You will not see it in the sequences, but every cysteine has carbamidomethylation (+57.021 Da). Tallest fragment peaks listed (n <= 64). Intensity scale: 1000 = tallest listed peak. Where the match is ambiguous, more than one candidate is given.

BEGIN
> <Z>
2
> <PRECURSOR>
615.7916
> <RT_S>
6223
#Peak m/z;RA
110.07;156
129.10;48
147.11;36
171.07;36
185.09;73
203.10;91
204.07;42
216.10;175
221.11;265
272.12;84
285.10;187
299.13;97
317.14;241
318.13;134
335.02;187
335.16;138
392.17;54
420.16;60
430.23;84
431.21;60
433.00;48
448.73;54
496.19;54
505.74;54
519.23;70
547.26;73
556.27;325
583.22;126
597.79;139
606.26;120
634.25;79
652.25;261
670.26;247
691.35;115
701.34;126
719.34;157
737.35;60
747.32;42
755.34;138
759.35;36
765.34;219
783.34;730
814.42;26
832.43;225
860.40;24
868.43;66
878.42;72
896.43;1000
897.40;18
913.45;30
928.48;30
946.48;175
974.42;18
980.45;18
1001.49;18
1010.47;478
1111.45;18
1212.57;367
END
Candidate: HM[Oxidation]GPGSSIINTT, probability 0.95
Calculated monoisotopic mass: 1229.5710 Da
Precursor mass error: -1.9 ppm
Share of listed intensity explained: 78%
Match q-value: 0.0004
Measured neutral mass: 1229.569 Da
Peptide ends: one end was not made by the enzyme
Residues the ladder does not order: H1-M2, G3-G5
What each peak is:
221.11,y2 +TT
335.16,y3 +N
946.48,y10
285.10,b2 +HM[Oxidation]
496.19,b5 +GPG
583.22,b6 +S
670.26,b7 +S
783.34,b8 +I
392.17,b8++
896.43,b9 +I
448.73,b9++
1010.47,b10 +N
505.74,b10++
556.27,b11++ +T
203.10,y2-H2O
317.14,y3-H2O
318.13,y3-NH3
430.23,y4-H2O
431.21,y4-NH3
928.48,y10-H2O
606.26,b7-CH4SO
652.25,b7-H2O
719.34,b8-CH4SO
765.34,b8-H2O
832.43,b9-CH4SO
878.42,b9-H2O
547.26,b11-H2O++
755.34,a8
868.43,a9
216.10,NT internal
299.13,GPGS internal
110.07,imm. H

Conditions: Experimental condition: organism: Hordeum vulgare; strain: Golden Promise; material: embryo; extract: phosphopeptide enrichment (HAMMOC, titania). Protein digestion was performed with trypsin. Acquired on TripleTOF 5600.